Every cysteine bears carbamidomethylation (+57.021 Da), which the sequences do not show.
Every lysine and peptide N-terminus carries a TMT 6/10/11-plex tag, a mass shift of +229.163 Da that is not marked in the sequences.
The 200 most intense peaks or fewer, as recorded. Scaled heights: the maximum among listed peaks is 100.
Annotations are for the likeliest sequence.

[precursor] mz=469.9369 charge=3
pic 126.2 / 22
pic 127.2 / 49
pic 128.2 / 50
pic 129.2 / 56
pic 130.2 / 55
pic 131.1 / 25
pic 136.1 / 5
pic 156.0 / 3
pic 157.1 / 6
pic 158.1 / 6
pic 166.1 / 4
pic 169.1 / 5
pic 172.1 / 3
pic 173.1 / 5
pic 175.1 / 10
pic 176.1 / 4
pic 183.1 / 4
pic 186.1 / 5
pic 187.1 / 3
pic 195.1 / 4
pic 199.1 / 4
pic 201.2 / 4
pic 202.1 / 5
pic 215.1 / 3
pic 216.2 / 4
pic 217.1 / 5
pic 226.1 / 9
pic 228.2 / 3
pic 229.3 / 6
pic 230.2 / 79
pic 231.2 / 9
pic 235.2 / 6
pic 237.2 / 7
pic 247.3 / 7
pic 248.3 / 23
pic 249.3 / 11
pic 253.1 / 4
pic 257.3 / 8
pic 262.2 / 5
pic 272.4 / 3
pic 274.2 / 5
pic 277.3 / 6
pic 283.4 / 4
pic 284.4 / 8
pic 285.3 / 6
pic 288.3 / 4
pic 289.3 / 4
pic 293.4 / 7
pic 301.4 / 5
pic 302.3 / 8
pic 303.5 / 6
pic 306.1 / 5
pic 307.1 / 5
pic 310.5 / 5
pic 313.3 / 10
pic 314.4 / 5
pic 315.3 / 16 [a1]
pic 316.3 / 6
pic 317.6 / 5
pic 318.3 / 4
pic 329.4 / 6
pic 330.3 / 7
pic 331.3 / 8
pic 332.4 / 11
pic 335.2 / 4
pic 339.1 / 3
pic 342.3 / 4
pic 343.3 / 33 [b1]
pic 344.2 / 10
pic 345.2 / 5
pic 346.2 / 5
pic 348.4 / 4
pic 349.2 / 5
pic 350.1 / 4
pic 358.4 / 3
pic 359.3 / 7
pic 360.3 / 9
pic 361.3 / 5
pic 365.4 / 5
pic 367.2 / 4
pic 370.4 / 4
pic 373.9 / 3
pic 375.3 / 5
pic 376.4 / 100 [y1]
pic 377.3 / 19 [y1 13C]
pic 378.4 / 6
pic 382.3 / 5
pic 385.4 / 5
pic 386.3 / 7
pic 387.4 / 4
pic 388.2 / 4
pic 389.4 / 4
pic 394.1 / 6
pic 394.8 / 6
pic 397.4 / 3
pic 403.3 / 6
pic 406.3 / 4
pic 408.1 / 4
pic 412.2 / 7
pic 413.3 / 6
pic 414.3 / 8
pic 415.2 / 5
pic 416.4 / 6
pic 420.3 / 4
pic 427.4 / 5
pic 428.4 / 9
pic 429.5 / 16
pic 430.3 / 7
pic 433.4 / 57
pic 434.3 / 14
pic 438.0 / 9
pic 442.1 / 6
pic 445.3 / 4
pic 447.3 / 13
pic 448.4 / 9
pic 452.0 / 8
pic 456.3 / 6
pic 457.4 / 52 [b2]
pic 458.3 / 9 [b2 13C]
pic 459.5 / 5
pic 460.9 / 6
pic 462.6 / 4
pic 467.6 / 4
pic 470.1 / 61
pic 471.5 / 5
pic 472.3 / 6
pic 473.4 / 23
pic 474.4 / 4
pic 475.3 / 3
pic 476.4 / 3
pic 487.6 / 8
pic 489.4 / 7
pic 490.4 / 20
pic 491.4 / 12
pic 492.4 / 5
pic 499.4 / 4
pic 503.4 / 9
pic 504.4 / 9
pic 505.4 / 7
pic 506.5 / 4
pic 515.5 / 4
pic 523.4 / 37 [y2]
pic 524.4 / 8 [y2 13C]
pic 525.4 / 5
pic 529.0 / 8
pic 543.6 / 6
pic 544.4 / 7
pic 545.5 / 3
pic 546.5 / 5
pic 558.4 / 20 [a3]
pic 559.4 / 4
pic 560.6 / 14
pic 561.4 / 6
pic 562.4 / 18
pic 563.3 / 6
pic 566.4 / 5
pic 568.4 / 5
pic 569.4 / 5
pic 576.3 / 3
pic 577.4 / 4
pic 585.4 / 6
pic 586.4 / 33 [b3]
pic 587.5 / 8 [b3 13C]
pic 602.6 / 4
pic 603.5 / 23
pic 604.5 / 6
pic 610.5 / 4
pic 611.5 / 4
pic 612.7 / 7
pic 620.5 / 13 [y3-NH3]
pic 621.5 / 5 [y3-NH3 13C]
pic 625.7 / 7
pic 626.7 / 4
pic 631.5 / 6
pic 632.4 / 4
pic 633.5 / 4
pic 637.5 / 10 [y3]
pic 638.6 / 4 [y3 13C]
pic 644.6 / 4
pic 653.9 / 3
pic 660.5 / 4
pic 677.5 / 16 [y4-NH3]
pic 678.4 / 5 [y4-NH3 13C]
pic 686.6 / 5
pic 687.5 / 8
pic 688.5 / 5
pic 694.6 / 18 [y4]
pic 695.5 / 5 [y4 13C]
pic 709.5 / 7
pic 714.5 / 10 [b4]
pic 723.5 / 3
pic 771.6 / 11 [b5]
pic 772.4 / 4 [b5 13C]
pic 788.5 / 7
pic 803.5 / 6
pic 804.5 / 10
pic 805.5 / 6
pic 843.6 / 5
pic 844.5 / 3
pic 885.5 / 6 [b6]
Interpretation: LNEQGNFK, 99%
Calculated mass: 1406.7924 Da
Explained intensity: 23%
Bonds covered: 7 of 7
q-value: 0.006
From protein: E3 ubiquitin-protein ligase RBBP6 (RBBP6, Q7Z6E9)
Species: Homo sapiens
Neutral mass: 1406.789 Da
Residues the ladder does not order: none

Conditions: Sample organism: Homo sapiens. Enzyme: trypsin. Fragmentation by HCD; spectra measured on Orbitrap Fusion. Fragment m/z values are accurate only to about 0.5.